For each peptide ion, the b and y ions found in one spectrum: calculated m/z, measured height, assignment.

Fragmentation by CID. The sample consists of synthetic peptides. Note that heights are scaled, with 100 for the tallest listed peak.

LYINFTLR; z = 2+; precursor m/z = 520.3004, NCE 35
175.119 | 2 (y1)
277.155 | 38 (b2)
288.203 | 3 (y2)
382.227 | 5 (y6^2)
389.251 | 11 (y3)
390.239 | 11 (b3)
463.758 | 3 (y7^2)
504.282 | 6 (b4)
536.319 | 12 (y4)
650.362 | 40 (y5)
651.350 | 14 (b5)
752.398 | 2 (b6)
763.446 | 100 (y6)
865.482 | 2 (b7)
926.509 | 5 (y7)

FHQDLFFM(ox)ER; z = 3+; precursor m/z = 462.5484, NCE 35
175.119 | 3 (y1)
226.102 | 1 (y3^2)
285.135 | 3 (b2)
299.636 | 60 (y4^2)
304.162 | 12 (y2)
321.156 | 19 (b5^2)
373.171 | 61 (y5^2)
394.690 | 81 (b6^2)
413.193 | 3 (b3)
429.713 | 1 (y6^2)
451.197 | 34 (y3)
468.224 | 2 (b7^2)
487.226 | 1 (y7^2)
528.220 | 10 (b4)
541.742 | 13 (b8^2)
551.255 | 1 (y8^2)
598.265 | 100 (y4)
606.263 | 4 (b9^2)
641.304 | 44 (b5)
745.334 | 20 (y5)
788.373 | 24 (b6)

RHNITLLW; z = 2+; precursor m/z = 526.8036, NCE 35
205.097 | 50 (y1)
294.167 | 2 (b2)
318.181 | 16 (y2)
368.217 | 28 (b6^2)
424.759 | 45 (b7^2)
431.265 | 2 (y3)
521.294 | 3 (b4)
622.342 | 3 (b5)
735.426 | 26 (b6)
848.510 | 100 (b7)

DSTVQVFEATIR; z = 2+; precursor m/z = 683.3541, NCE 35
288.203 | 9 (y2)
304.114 | 4 (b3)
368.703 | 2 (y6^2)
389.251 | 20 (y3)
403.182 | 15 (b4)
460.288 | 20 (y4)
482.267 | 6 (y8^2)
531.241 | 11 (b5)
531.801 | 6 (y9^2)
582.325 | 15 (y10^2)
589.330 | 26 (y5)
625.841 | 5 (y11^2)
630.309 | 39 (b6)
736.399 | 80 (y6)
777.378 | 14 (b7)
835.467 | 42 (y7)
906.420 | 13 (b8)
963.526 | 100 (y8)
977.457 | 18 (b9)
1062.594 | 9 (y9)
1078.505 | 11 (b10)
1163.642 | 2 (y10)
1191.589 | 2 (b11)

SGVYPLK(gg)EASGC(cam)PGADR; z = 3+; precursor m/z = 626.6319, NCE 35
244.129 | 16 (b3)
258.132 | 5 (y5^2)
290.146 | 2 (y2)
338.148 | 3 (y6^2)
361.183 | 1 (y3)
366.658 | 1 (y7^2)
407.193 | 24 (b4)
410.174 | 3 (y8^2)
418.204 | 3 (y4)
445.693 | 4 (y9^2)
494.759 | 4 (b8^2)
504.245 | 3 (b5)
510.214 | 4 (y10^2)
515.257 | 36 (y5)
530.277 | 11 (b9^2)
573.793 | 9 (b10^2)
602.304 | 10 (b11^2)
617.329 | 30 (b6)
631.283 | 1 (y11^2)
675.288 | 10 (y6)
682.319 | 18 (b12^2)
687.825 | 5 (y12^2)
730.846 | 3 (b13^2)
732.309 | 15 (y7)
736.352 | 90 (y13^2)
759.356 | 2 (b14^2)
794.875 | 2 (b15^2)
817.883 | 100 (y14^2)
819.341 | 17 (y8)
852.388 | 4 (b16^2)
859.467 | 5 (b7)
867.417 | 6 (y15^2)
890.378 | 3 (y9)
895.928 | 3 (y16^2)
988.510 | 2 (b8)
1059.547 | 2 (b9)
1146.579 | 2 (b10)
1363.631 | 2 (b12)

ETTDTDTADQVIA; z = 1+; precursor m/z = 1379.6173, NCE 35
717.378 | 1 (y7)
764.294 | 2 (b7)
835.332 | 8 (b8)
933.452 | 1 (y9)
950.359 | 11 (b9)
1048.479 | 5 (y10)
1078.417 | 18 (b10)
1149.527 | 6 (y11)
1177.485 | 100 (b11)
1290.570 | 86 (b12)

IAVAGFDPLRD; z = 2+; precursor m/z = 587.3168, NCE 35
185.128 | 10 (b2)
284.197 | 23 (b3)
290.146 | 4 (y2)
355.234 | 23 (b4)
403.230 | 1 (y3)
410.203 | 2 (y7^2)
412.255 | 12 (b5)
445.722 | 9 (y8^2)
495.256 | 61 (y9^2)
500.283 | 51 (y4)
520.798 | 26 (b10^2)
530.775 | 13 (y10^2)
559.324 | 24 (b6)
615.310 | 35 (y5)
674.351 | 26 (b7)
762.378 | 34 (y6)
819.400 | 100 (y7)
884.488 | 5 (b9)
890.437 | 71 (y8)
989.505 | 22 (y9)
1060.542 | 4 (y10)

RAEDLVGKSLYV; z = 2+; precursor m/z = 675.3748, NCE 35
281.150 | 5 (y2)
342.687 | 7 (b6^2)
357.188 | 3 (b3)
472.215 | 21 (b4)
478.762 | 2 (b9^2)
481.266 | 3 (y4)
535.304 | 17 (b10^2)
561.806 | 5 (y10^2)
585.299 | 24 (b5)
597.324 | 3 (y11^2)
609.361 | 17 (y5)
616.835 | 100 (b11^2)
666.382 | 31 (y6)
684.367 | 41 (b6)
741.389 | 10 (b7)
869.484 | 21 (b8)
878.535 | 10 (y8)
956.516 | 3 (b9)
993.562 | 2 (y9)
1069.600 | 7 (b10)
1122.604 | 3 (y10)